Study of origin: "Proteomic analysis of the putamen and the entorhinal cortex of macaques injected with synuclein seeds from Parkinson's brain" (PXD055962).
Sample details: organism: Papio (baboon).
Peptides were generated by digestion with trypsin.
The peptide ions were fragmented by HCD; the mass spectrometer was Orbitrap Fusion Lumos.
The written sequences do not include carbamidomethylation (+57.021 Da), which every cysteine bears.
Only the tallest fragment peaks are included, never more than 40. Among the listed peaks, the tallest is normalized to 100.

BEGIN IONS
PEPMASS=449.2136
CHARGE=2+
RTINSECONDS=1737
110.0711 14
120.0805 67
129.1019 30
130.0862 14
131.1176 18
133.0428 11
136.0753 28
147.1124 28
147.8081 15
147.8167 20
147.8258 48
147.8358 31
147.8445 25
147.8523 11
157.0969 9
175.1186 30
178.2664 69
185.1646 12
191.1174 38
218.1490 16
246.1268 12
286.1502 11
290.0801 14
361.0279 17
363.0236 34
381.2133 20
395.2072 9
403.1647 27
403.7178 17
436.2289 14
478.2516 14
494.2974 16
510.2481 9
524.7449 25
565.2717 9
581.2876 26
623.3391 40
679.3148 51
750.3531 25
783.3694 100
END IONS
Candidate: FANEFNR
How sure: very strong
Not ruled out: none in contention
Modified residues: none; Formula: C40H56N12O12; Monoisotopic mass: 896.4141 Da; Protein match: Receptor interacting serine/threonine kinase 1 (RIPK1, A0A8I5NJE1); Protein positions: 784-790; Observed mass: 896.413 Da; Order taken from the database: F5-N6
Annotated peaks: 175.1186: y1 | 436.2289: y3 | 565.2717: y4 | 679.3148: y5 | 750.3531: y6 | 191.1174: a2 | 120.0805: imm(F)
Looks chimeric with: ICELYAK (2+), giving 147.1124: y1 | 218.1490: y2 | 381.2133: y3 | 403.1647: b3 | 494.2974: y4 | 623.3391: y5 | 783.3694: y6